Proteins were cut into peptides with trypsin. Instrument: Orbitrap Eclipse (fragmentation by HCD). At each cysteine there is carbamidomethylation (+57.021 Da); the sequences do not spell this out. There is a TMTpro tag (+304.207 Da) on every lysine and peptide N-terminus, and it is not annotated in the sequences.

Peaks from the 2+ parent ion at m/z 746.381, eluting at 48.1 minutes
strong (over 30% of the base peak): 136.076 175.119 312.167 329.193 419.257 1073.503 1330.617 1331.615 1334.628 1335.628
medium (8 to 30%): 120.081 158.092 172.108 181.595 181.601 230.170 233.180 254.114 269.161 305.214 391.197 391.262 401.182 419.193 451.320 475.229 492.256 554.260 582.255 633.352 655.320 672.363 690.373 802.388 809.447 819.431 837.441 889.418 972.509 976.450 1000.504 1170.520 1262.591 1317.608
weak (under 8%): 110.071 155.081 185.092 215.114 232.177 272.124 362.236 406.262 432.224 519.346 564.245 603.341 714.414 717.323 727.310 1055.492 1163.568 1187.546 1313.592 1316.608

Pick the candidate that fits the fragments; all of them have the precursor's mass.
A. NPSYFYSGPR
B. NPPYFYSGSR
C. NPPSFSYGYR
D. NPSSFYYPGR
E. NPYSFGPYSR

It is D, NPSSFYYPGR.

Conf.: 0.99
Annotated peaks: y1 (175.12); y3 (329.19); y4 (492.26); y5 (655.32); y6 (802.39); y7 (889.42); y8 (976.45); y9 (1073.50); b1 (419.26); b3 (603.34); b4 (690.37); b5 (837.44); b6 (1000.50); b7 (1163.57); y1-NH3 (158.09); y2-NH3 (215.11); y3-NH3 (312.17); y4-NH3 (475.23); y9-H2O (1055.49); b4-H2O (672.36); b5-H2O (819.43); a1 (391.26); a5 (809.45); a6 (972.51); int(PG) (155.08); int(PS) (185.09); int(PSS-H2O) (254.11); int(PSS) (272.12); int(PSSF) (419.19); int(PSSFY) (582.26); imm F (120.08); imm Y (136.08); tag ion (305.21)